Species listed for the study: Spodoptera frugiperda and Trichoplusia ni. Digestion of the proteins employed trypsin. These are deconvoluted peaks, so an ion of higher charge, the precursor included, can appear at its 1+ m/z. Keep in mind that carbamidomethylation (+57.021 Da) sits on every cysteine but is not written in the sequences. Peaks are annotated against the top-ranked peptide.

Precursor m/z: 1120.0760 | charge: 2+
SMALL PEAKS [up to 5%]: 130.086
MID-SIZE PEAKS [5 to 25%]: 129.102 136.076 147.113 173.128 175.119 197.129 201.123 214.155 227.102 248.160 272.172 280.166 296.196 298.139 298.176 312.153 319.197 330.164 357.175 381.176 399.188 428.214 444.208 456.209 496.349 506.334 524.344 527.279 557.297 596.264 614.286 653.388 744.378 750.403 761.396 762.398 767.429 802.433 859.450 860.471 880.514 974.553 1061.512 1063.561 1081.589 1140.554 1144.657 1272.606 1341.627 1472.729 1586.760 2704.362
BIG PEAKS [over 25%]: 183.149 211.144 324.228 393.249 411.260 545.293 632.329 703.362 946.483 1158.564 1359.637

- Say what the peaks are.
  147.113 is y1 +K, 248.160 is y2 +T, 319.197 is y3 +A, 545.293 is y5 +PE, 632.329 is y6 +S, 703.362 is y7 +A, 802.433 is y8 +V, 859.450 is y9 +G, 946.483 is y10 +S, 1061.512 is y11 +D, 1158.564 is y12 +P, 1272.606 is y13 +N, 1359.637 is y14 +S, 1472.729 is y15 +L, 1586.760 is y16 +N, 211.144 is b2 +PL, 324.228 is b3 +I, 411.260 is b4 +S, 524.344 is b5 +L, 653.388 is b6 +E, 767.429 is b7 +N, 880.514 is b8 +L, 1081.589 is b10 +SN, 129.102 is y1-H2O, 130.086 is y1-NH3, 527.279 is y5-H2O, 1140.554 is y12-H2O, 1341.627 is y14-H2O, 393.249 is b4-H2O, 506.334 is b5-H2O, 750.403 is b7-NH3, 183.149 is a2, 496.349 is a5, 173.128 is int(IS-CO), 201.123 is int(IS), 227.102 is int(PE), 298.139 is int(PEA), 312.153 is int(SLE-H2O), 330.164 is int(SLE), 357.175 is int(LEN), 399.188 is int(PEAT), 444.208 is int(SLEN), 456.209 is int(PDSGV)

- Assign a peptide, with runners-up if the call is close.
  PLISLENLSNPDSGVASPEATK
Confidence: confident

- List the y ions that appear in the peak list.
  y1, y2, y3, y5, y6, y7, y8, y9, y10, y11, y12, y13, y14, y15 and y16.

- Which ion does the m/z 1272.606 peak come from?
  It is y13 at m/z 1272.606: the last 13 residues (NPDSGVASPEATK), charge 1+.

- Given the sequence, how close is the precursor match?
  The calculated value is m/z 1120.0763, and the resulting error is -0.2 ppm.

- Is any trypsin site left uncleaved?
  Missed cleavages: none.